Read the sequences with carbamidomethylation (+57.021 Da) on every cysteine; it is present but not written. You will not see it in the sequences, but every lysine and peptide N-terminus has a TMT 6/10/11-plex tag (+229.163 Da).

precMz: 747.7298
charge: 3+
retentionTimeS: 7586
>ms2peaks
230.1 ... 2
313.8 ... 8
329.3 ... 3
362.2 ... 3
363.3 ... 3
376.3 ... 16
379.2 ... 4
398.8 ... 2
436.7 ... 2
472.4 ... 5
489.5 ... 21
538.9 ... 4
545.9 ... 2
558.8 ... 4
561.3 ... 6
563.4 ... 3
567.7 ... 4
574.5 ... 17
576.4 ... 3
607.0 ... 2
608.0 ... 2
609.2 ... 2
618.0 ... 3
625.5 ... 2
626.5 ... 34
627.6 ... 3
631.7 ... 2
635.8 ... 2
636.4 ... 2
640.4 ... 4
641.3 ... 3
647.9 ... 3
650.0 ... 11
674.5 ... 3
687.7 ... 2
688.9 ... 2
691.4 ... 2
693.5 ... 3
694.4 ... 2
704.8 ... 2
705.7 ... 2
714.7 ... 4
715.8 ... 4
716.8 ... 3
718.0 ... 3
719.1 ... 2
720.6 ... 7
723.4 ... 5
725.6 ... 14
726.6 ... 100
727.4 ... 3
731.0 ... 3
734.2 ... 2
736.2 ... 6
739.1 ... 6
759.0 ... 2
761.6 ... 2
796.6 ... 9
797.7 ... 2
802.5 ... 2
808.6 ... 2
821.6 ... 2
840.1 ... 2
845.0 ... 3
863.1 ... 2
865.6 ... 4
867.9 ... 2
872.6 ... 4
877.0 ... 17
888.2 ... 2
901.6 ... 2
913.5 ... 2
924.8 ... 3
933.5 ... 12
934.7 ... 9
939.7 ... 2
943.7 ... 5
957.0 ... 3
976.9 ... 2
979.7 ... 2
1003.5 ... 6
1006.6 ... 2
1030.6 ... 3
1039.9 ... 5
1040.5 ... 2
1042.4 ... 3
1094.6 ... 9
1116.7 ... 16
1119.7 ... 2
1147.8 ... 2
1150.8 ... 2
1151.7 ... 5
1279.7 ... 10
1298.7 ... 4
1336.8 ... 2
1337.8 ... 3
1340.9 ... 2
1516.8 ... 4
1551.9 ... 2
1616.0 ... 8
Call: VSM[Oxidation]SSQNDGFFAVHLK
Certainty: high, 99%
Mods: oxidation on M3
Formula: C94[13C]8H159N23[15N]2O29S
Calculated mass: 2240.1665 Da
Matched intensity: 41%
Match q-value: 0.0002
From protein: Unconventional myosin-Ib (MYO1B, O43795)
Protein's organism: Homo sapiens
Observed mass: 2240.168 Da
Stretches of unproven order: S2-M3, S4-Q6
Peak labels:
376.3 y1
489.5 y2
626.5 y3
313.8 y3^2
725.6 y4
796.6 y5
398.8 y5^2
943.7 y6
1147.8 y8
574.5 y8^2
957.0 y15^2
329.3 b1
563.4 b3
865.6 b6
979.7 b7
1094.6 b8
1151.7 b9
576.4 b9^2
1298.7 b10
650.0 b10^2
723.4 b11^2
1516.8 b12
759.0 b12^2
1616.0 b13
808.6 b13^2
877.0 b14^2
933.5 b15^2
627.6 y3 iso1
797.7 y5 iso1

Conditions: The sample analysed here came from Homo sapiens. Sample details: run type: fraction series; strain: Jurkat; material: cells; health: T-cell acute lymphoblastic leukemia cell line; time: 4 hours; tmt channels: vehicle (DMSO) x3, ALV1 1 µM, ALV2 1 µM; fraction: 20. enzyme=trypsin. The mass spectrometer used was Orbitrap Fusion Lumos, with CID as the fragmentation method. Low-resolution MS/MS; allow 0.5 m/z on fragment masses.